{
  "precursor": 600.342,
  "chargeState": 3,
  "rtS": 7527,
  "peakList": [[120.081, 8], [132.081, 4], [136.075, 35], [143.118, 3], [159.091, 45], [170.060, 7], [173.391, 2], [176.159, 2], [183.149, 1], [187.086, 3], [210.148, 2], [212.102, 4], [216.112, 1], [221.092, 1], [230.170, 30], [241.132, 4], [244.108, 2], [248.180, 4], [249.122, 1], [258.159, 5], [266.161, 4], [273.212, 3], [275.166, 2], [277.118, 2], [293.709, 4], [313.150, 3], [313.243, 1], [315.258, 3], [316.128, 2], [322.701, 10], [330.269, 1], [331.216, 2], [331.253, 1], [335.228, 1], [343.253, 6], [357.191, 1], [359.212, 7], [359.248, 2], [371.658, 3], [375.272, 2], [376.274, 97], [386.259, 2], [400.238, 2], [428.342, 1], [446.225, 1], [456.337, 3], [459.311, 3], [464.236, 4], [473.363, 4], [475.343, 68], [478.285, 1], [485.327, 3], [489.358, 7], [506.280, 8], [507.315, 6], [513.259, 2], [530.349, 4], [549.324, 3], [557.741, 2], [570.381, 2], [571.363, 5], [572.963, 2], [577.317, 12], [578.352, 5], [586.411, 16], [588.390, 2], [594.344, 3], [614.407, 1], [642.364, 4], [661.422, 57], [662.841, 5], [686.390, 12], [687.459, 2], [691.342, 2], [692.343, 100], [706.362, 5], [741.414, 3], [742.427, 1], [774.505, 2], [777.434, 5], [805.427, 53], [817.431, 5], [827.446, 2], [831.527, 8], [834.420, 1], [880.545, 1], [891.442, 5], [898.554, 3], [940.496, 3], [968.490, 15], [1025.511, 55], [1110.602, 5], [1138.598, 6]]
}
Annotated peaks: 376.274 y1 | 475.343 y2 | 661.422 y3 | 331.216 y3^2+ | 774.505 y4 | 831.527 y5 | 359.212 b1 | 506.280 b2 | 577.317 b3 | 692.343 b4 | 805.427 b5 | 968.490 b6 | 1025.511 b7 | 1138.598 b8 | 359.248 y1-NH3 | 322.701 y3-NH3^2+ | 478.285 a2 | 549.324 a3 | 777.434 a5 | 940.496 a6 | 1110.602 a8 | 594.344 parent-H2O^3+ | 221.092 YG internal | 357.191 GIW internal | 120.081 imm(F) | 136.075 imm(Y) | 159.091 imm(W) | 230.170 tag ion
Rank 1: (tmt)-EFADIYGIWVK(tmt)
Certainty: near certain, 99%
PTMs: a TMT 6/10/11-plex tag on the N-terminus and a TMT 6/10/11-plex tag on K11
Chemical formula: C82[13C]8H133N15[15N]2O21
Monoisotopic mass: 1798.0071 Da
Bonds covered: 10 of 10
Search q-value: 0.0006
Protein's organism: Drosophila melanogaster
Neutral mass: 1798.004 Da
Order not shown by the fragments: none

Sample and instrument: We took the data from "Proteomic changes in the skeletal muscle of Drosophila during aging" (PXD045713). The specimen is from Drosophila melanogaster. Sample conditions: run type: fraction series; strain: w1118; material: thorax (skeletal muscle), male; mixed conditions: age 1 week and 8 weeks; fraction: 3. The digestion used trypsin. Spectra from Orbitrap Fusion, fragmentation method HCD.